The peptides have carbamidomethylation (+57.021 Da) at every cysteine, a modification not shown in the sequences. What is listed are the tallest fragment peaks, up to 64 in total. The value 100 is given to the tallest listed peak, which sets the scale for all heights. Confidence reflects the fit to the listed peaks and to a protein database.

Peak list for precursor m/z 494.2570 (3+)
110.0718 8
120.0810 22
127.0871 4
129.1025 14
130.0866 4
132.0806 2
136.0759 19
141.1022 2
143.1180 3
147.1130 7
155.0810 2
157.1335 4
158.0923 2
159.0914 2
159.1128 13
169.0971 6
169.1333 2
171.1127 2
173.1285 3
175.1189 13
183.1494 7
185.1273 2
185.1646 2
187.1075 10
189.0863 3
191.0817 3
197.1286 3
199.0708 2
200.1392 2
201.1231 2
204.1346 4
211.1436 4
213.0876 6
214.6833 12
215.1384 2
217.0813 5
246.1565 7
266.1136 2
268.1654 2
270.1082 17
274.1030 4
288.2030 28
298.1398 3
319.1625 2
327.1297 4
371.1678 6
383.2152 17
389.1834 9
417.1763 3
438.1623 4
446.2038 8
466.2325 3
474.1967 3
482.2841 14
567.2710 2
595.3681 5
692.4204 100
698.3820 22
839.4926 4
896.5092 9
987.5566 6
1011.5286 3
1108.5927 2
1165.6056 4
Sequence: VSEGPDGFPLVHAR [0.99]
Mods: none
Chemical formula: C66H101N19O20
Precursor error: +1.4 ppm
Intensity explained: 61%
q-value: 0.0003
Order not fixed by the main ion series: V1-S2
Identified fragments:
* 110.0718 = H immonium
* 120.0810 = F immonium
* 127.0871 = internal GP-CO
* 155.0810 = internal GP
* 158.0923 = y1-NH3
* 159.1128 = a2
* 169.0971 = b2-H2O
* 175.1189 = y1
* 183.1494 = internal PL-CO
* 187.1075 = b2
* 189.0863 = internal SE-CO
* 199.0708 = internal SE-H2O
* 211.1436 = internal PL
* 213.0876 = internal PD
* 217.0813 = internal SE
* 246.1565 = y2
* 270.1082 = internal GPD
* 274.1030 = internal SEG
* 298.1398 = b3-H2O
* 327.1297 = internal GPDG
* 383.2152 = y3
* 417.1763 = internal PDGF
* 482.2841 = y4
* 595.3681 = y5
* 692.4204 = y6
* 839.4926 = y7
* 896.5092 = y8
* 1011.5286 = y9
* 1108.5927 = y10
* 1165.6056 = y11

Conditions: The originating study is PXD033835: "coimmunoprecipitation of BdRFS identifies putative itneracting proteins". Organism(s): Brachypodium distachyon. Recorded for this sample: material: leaf; health: healthy; extract: co-immunoprecipitation eluate, in-gel trypsin digest. Peptides were generated by digestion with trypsin. The instrument was Q Exactive HF. Where isotope peaks gave a fragment's charge, it was converted to its singly charged m/z.